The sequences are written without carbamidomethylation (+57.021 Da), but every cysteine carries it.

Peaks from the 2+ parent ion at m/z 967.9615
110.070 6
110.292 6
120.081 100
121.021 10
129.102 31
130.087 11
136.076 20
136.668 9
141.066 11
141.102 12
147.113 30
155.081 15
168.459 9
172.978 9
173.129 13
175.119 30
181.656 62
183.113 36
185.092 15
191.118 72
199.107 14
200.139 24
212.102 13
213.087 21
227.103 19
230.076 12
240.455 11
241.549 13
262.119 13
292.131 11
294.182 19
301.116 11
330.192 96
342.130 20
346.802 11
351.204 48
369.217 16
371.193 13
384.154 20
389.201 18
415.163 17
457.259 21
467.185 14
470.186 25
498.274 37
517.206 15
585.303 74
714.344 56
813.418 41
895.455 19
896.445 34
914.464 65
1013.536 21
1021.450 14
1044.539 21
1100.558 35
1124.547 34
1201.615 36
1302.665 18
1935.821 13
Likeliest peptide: AFGGDGGATTSVTVESFGFK
Posterior probability: 99%
Monoisotopic mass: 1933.9058 Da | Bonds covered: 12 of 19 | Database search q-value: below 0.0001 | Precursor neutral mass: 1933.908 Da | Residues whose order the peaks leave open: A1-A8
Fragment ions:
  120.081 immonium F
  129.102 y1-H2O
  130.087 y1-NH3
  147.113 y1
  191.118 a2
  230.076 internal GGD
  262.119 internal FGG
  292.131 internal SFG
  294.182 y2
  301.116 internal DGGA
  351.204 y3
  389.201 internal TTSV
  498.274 y4
  585.303 y5
  714.344 y6
  813.418 y7
  896.445 y8-H2O
  914.464 y8
  1013.536 y9
  1021.450 b12
  1100.558 y10
  1201.615 y11
  1302.665 y12

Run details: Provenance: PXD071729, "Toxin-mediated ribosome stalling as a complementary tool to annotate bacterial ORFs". The sample was prepared from Mycobacterium tuberculosis H37Rv. The enzyme used for digestion was trypsin. Mass spectrometer: Orbitrap Eclipse.